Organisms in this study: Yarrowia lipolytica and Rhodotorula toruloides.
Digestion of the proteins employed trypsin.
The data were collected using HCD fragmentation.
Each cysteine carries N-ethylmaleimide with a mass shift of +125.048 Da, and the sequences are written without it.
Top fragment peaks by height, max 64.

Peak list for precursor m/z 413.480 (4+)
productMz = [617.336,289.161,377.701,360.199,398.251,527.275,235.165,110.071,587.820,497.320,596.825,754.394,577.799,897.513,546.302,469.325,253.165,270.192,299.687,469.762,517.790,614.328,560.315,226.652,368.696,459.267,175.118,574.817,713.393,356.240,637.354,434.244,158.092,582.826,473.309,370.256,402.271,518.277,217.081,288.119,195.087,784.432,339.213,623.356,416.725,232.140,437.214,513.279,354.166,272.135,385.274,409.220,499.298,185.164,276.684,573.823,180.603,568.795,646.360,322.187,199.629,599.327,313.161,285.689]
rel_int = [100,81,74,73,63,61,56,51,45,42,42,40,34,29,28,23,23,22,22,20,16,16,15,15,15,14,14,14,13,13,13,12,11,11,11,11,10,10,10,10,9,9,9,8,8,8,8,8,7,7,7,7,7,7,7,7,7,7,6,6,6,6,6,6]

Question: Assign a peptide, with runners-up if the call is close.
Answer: LRQVTDALHGTVAGGR (99%)

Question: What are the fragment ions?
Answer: 175.118 = y1+, 232.140 = y2+, 289.161 = y3+, 360.199 = y4+, 180.603 = y4++, 459.267 = y5+, 560.315 = y6+, 617.336 = y7+, 754.394 = y8+, 377.701 = y8++, 434.244 = y9++, 469.762 = y10++, 527.275 = y11++, 577.799 = y12++, 513.279 = y15+++, 270.192 = b2+, 398.251 = b3+, 199.629 = b3++, 497.320 = b4+, 299.687 = b5++, 713.393 = b6+, 784.432 = b7+, 897.513 = b8+, 517.790 = b9++, 546.302 = b10++, 596.825 = b11++, 646.360 = b12++, 158.092 = y1-NH3+, 272.135 = y3-NH3+, 599.327 = y7-H2O+, 368.696 = y8-H2O++, 568.795 = y12-H2O++, 253.165 = b2-NH3+, 587.820 = b11-H2O++, 637.354 = b12-H2O++, 370.256 = a3+, 469.325 = a4+, 409.220 = prec-NH3++++, 195.087 = HG internal, 217.081 = TD internal, 288.119 = TDA internal, 322.187 = ALH internal, 437.214 = DALH internal, 110.071 = immonium H

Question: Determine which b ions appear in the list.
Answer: b2, b3, b4, b5, b6, b7, b8, b9, b10, b11 and b12.